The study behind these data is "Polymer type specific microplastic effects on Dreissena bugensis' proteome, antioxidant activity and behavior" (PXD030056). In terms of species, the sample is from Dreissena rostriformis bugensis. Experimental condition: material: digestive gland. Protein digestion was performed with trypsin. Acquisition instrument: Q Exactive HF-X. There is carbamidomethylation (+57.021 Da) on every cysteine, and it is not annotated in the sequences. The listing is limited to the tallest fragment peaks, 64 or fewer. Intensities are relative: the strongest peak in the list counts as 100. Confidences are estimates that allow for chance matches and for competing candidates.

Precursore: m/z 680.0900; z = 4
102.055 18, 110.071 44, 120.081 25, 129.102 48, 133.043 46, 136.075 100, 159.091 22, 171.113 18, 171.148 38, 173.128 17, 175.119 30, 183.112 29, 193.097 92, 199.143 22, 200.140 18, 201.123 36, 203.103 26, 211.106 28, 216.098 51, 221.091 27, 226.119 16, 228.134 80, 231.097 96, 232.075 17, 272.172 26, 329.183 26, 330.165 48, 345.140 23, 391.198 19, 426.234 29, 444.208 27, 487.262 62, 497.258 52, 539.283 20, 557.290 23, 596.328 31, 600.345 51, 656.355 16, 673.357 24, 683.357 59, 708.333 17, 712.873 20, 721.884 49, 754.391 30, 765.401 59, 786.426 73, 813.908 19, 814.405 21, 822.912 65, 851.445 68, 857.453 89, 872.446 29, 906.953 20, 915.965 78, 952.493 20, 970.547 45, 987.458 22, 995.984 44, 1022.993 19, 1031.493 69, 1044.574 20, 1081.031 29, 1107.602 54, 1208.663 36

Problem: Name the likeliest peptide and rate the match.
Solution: INTEVVACSVDSPHTHLAWINTPR
Assignment confidence: 99%

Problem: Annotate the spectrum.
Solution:
ion	m/z
immonium E	102.055
immonium H	110.071
immonium C(cam)	133.043
immonium W	159.091
int VA	171.113
int VV-CO	171.148
y1	175.119
int VV	199.143
a2	200.140
int TE-CO	203.103
b2-NH3	211.106
int NT	216.098
b2	228.134
int TE	231.097
int AC	232.075
y2	272.172
b3	329.183
int TEV	330.165
int NTE	345.140
int INTP	426.234
int NTEV	444.208
y4	487.262
b5-H2O	539.283
b5	557.290
y5	600.345
b6	656.355
y11 2+	673.357
y12-H2O 2+	712.873
y12 2+	721.884
y13 2+	765.401
y6	786.426
y14-H2O 2+	813.908
y14-NH3 2+	814.405
y14 2+	822.912
y7	857.453
y15 2+	872.446
y16-H2O 2+	906.953
y16 2+	915.965
y8	970.547
y17-NH3 2+	987.458
y17 2+	995.984
y18-NH3 2+	1022.993
y18 2+	1031.493
y19 2+	1081.031
y9	1107.602
y10	1208.663

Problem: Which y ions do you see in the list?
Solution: y1, y2, y4, y5, y6, y7, y8, y9, y10, y11, y12, y13, y14, y15, y16, y17, y18 and y19.